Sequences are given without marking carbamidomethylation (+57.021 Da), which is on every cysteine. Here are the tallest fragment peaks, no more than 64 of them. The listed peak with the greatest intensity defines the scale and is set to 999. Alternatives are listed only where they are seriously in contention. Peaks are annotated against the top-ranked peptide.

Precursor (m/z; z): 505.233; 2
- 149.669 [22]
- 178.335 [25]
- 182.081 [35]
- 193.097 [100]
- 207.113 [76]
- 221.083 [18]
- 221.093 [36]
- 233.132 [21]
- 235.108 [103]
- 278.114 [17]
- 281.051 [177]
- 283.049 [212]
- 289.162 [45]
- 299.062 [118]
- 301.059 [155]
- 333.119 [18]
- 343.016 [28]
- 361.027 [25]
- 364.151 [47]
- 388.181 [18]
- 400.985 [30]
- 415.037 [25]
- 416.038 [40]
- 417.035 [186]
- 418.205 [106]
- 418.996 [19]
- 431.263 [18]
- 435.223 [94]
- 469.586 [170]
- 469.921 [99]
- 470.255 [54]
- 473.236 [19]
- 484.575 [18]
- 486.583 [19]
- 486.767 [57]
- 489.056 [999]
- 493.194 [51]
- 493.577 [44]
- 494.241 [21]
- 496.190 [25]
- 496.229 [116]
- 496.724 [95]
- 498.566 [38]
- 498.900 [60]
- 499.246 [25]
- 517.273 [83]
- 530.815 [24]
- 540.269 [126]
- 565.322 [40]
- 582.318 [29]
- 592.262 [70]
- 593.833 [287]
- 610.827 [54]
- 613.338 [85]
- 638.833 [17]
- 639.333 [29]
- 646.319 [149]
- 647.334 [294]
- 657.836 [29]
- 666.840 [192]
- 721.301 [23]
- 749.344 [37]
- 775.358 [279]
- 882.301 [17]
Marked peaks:
| m/z | ion |
|---|---|
| 207.11 | a2 |
| 235.11 | b2 |
| 289.16 | y2 |
| 364.15 | b3 |
| 388.18 | y6^2 |
| 418.21 | y3 |
| 493.19 | b4 |
| 496.23 | prec-H2O^2 |
| 496.72 | prec-NH3^2 |
| 517.27 | y4 |
| 592.26 | b5 |
| 646.32 | y5 |
| 721.30 | b6 |
| 775.36 | y6 |
Proposed sequence: AYEEVENR, almost certain
PTMs: none
Molecular formula: C42H64N12O17
Calculated monoisotopic mass: 1008.4512 Da
Explained intensity: 23%
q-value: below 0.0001
Observed mass: 1008.451 Da

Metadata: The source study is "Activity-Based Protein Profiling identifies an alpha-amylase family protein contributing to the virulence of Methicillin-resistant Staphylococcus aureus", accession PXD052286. Sample organism: Staphylococcus aureus. Sample details: strain: USA300 JE2; material: cells; medium: tryptic soy agar with 100 mM MgCl2; time: 24 h growth; extract: streptavidin enrichment of probe-labelled proteins. Digestion was done with trypsin. Run on LTQ Orbitrap, fragmented with CID.